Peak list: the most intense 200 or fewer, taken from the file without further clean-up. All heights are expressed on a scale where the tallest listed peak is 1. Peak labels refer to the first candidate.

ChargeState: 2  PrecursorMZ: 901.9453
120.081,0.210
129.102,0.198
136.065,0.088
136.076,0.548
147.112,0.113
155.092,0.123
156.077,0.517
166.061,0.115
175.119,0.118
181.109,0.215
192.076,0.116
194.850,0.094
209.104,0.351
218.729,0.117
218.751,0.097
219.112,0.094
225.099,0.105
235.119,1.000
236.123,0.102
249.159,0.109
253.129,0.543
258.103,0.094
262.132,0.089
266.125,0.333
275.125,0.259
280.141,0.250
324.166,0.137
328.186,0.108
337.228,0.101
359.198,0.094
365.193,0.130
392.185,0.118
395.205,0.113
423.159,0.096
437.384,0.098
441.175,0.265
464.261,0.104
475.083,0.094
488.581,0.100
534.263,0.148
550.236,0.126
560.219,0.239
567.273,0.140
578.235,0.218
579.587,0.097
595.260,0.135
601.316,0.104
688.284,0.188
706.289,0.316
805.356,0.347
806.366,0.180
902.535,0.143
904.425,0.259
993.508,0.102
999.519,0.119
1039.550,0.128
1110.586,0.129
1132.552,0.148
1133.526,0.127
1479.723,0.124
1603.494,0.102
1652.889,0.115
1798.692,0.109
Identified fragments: 253.129 -> y2, 324.166 -> y3, 395.205 -> y4, 441.175 -> b4, 578.235 -> b5, 706.289 -> b6, 805.356 -> b7, 904.425 -> b8, 1132.552 -> b10, 1479.723 -> b13, 235.119 -> y2-H2O, 423.159 -> b4-H2O, 560.219 -> b5-H2O, 688.284 -> b6-H2O, 550.236 -> a5, 280.141 -> internal AAH, 328.186 -> internal VID, 365.193 -> internal HQV, 392.185 -> internal IDY, 464.261 -> internal HQVV, 136.076 -> imm(Y), 236.123 -> y2-H2O 13C, 806.366 -> b7 13C
Potential peptides:
1. TSN[Deamidated]HHQVVIDYLAAHP (high)
Modifications: deamidation on N3
Chemical formula: C80H119N23O25
Theoretical neutral mass: 1801.8747 Da
Cleavages seen: 9 of 15
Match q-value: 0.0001
Protein match: thioredoxin-dependent peroxiredoxin (bcp, B4EY80)
Protein positions: 141-156
Order taken from the database: T1-H4, I9-D10, Y11-L12, H15-P16

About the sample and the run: The study's record names Candida albicans and Proteus mirabilis HI4320. Recorded for this sample: strain: HI4320; medium: KBM cell culture medium; treatment: none (unconditioned medium); time: 5 h. Protein digestion was performed with trypsin. MS instrument: Q Exactive HF.